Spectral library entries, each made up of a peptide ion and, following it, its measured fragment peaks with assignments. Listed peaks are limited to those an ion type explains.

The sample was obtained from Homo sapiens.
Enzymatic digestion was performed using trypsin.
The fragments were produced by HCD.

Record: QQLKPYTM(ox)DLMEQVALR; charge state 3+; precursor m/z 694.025
136.0761 (0.30) (immonium Y)
175.1189 (0.41) (y1)
239.1151 (0.20) (b2-H2O)
240.0984 (0.29) (b2-NH3)
359.2419 (0.27) (y3)
458.3119 (0.18) (y4)
552.2614 (0.14) (b9-H2O 2+)
586.3680 (0.36) (y5)
624.2324 (0.21) (PYTM(ox)D internal)
715.4121 (0.82) (y6)
846.4516 (1.00) (y7)
959.5235 (0.15) (y8)
1074.5819 (0.22) (y9)
1104.5107 (0.28) (b9-NH3)
Confidence: secure

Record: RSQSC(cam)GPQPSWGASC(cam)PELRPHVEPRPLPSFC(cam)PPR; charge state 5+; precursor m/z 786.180
120.0805 (0.05) (immonium F)
157.0967 (0.09) (PS-CO internal)
159.0914 (0.25) (immonium W)
175.1187 (0.06) (y1)
185.0910 (0.10) (PS internal)
226.1190 (0.17) (PQ internal)
283.1401 (0.06) (GPQ internal)
372.1982 (0.08) (b3)
387.1724 (0.07) (b7 2+)
451.2019 (0.07) (b8 2+)
459.2265 (0.08) (b4)
591.2646 (0.05) (a5)
619.2582 (0.21) (b5)
627.2806 (0.06) (b11-H2O 2+)
648.2883 (0.06) (a6)
662.3539 (0.64) (y11 2+)
676.2821 (0.73) (b6)
685.7073 (0.09) (y17 3+)
761.0690 (0.12) (y19 3+)
761.4036 (0.21) (y19 3+ isotope)
814.4081 (0.08) (y20 3+)
843.4307 (0.20) (y21 3+)
867.1076 (0.16) (y22 3+)
873.3996 (0.18) (a8)
886.1072 (0.73) (y23 3+)
893.4526 (0.07) (y15 2+)
901.3932 (0.66) (b8)
948.1371 (0.35) (y24 3+)
1009.4955 (1.00) (y26 3+)
1068.4617 (0.06) (b10-NH3)
1070.5345 (0.10) (y9)
1085.4691 (0.09) (b10)
1132.5874 (0.07) (y19-NH3 2+)
Confidence: secure